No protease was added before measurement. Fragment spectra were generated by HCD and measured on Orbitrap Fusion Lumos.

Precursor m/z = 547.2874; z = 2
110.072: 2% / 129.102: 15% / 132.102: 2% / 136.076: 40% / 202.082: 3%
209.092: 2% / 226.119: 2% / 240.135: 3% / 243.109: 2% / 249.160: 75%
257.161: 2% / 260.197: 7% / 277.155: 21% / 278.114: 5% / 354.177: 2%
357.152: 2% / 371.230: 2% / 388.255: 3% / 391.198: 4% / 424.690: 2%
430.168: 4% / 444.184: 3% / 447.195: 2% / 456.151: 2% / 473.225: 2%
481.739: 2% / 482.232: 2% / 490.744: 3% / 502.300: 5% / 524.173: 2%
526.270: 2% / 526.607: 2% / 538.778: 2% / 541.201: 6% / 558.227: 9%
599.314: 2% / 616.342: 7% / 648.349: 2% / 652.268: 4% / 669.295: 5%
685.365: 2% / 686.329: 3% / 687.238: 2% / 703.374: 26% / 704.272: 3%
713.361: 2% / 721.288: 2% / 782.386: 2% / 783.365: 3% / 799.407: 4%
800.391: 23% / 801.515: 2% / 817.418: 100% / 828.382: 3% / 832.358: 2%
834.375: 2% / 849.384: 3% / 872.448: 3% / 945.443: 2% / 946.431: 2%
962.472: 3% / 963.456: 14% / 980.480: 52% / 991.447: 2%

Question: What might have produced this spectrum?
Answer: IYNSNNQKI
Chance of being right: 99%

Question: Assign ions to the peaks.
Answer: 132.10 -> y1; 136.08 -> Y immonium; 202.08 -> internal NS; 243.11 -> internal NQ; 249.16 -> a2; 257.16 -> internal QK; 260.20 -> y2; 277.16 -> b2; 278.11 -> internal YN; 357.15 -> internal NNQ; 371.23 -> y3-NH3; 388.26 -> y3; 391.20 -> b3; 430.17 -> internal NSNN; 444.18 -> internal SNNQ; 473.23 -> b8-NH3++; 481.74 -> b8++; 482.23 -> y8-NH3++; 490.74 -> y8++; 502.30 -> y4; 538.78 -> parent-NH3++; 599.31 -> y5-NH3; 616.34 -> y5; 685.37 -> y6-H2O; 703.37 -> y6; 799.41 -> y7-H2O; 800.39 -> y7-NH3; 817.42 -> y7; 834.38 -> b7; 945.44 -> b8-NH3; 962.47 -> b8; 963.46 -> y8-NH3; 980.48 -> y8

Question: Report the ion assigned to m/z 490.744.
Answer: The ion y8++ gives the peak at m/z 490.744; it corresponds to the last 8 residues (YNSNNQKI), charge 2+.

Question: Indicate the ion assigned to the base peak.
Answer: The identity of the m/z 817.418 peak is y7: the last 7 residues (NSNNQKI), charge 1+.